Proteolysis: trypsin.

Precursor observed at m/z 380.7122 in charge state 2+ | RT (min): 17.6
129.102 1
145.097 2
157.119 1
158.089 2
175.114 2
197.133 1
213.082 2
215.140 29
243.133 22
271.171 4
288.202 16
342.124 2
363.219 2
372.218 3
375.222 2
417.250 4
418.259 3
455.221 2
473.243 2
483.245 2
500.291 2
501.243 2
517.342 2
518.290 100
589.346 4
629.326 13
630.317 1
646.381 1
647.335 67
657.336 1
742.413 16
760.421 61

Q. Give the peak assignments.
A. 417.250: y4 | 518.290: y5 +T | 647.335: y6 +E | 243.133: b2 +IE | 129.102: y1-18 | 629.326: y6-18 | 630.317: y6-17 | 215.140: a2 | 760.421: parent

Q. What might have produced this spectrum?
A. IETVGNK
Estimated confidence: 98%

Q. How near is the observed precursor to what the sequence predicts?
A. Referenced to the computed m/z of 380.7136, the error is -3.7 ppm.

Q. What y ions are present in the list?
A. y4, y5 and y6.

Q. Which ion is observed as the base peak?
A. Assignment for m/z 518.290: y5, i.e. the last 5 residues (TVGNK), charge 1+.

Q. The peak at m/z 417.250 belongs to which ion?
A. mz=417.250; ion=y4; description=the last 4 residues (VGNK), charge 1+